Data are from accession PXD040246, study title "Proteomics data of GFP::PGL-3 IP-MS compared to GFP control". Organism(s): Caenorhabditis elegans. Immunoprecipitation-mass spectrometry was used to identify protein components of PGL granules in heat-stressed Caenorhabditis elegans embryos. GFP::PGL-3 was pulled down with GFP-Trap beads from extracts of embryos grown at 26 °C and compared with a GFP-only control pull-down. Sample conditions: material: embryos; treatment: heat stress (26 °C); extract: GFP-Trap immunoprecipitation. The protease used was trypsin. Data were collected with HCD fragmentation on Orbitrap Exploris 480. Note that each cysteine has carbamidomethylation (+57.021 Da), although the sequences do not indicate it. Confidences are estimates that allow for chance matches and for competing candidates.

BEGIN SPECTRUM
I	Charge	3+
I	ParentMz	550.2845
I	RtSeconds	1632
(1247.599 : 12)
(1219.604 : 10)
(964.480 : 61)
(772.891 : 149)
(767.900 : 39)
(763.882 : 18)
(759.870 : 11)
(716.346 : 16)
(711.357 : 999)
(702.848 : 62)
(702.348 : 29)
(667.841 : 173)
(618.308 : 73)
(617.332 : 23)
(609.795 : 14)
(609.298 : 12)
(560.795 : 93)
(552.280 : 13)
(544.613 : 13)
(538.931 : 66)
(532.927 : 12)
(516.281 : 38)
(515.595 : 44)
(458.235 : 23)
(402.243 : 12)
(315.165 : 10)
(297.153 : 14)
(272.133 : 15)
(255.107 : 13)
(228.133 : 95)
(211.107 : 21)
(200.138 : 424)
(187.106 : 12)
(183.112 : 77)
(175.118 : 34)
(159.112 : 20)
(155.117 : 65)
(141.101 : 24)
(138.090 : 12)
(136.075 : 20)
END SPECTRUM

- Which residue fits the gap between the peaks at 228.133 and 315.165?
  The step is 87.032; serine (S) has residue mass 87.032 and matches it.

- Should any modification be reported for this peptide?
  No reportable modification.

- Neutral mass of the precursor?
  Neutral mass: 1647.832 Da; formula: (m/z − 1.00728) × 3.

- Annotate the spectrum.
  136.08 = Imm-Y, 159.11 = internal SV-CO, 175.12 = y1, 187.11 = internal SV, 200.14 = a2, 211.11 = b2-NH3, 228.13 = b2, 272.13 = y2-NH3, 297.15 = b3-H2O, 315.17 = b3, 402.24 = y3, 458.24 = internal SVDR, 516.28 = y4, 544.61 = prec-NH3 3+, 552.28 = y9-NH3 2+, 560.80 = y9 2+, 609.30 = y10-H2O 2+, 609.80 = y10-NH3 2+, 617.33 = y5, 618.31 = y10 2+, 667.84 = y11 2+, 702.35 = y12-H2O 2+, 702.85 = y12-NH3 2+, 711.36 = y12 2+, 767.90 = y13 2+, 964.48 = y8, 1219.60 = a11, 1247.60 = b11

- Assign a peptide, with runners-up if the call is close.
  NLSVDRPSYTNLNR
Probability: 0.99
Runners-up: none

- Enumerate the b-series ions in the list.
  b2, b3 and b11.

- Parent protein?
  Tubulin alpha chain (tba-1, H2L2E8), residues 219 to 232.

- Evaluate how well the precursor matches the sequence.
  The mass error is -0.7 ppm, as the calculated m/z is 550.2849.

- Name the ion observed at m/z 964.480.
  m/z 964.480, ion y8, the last 8 residues (PSYTNLNR), charge 1+.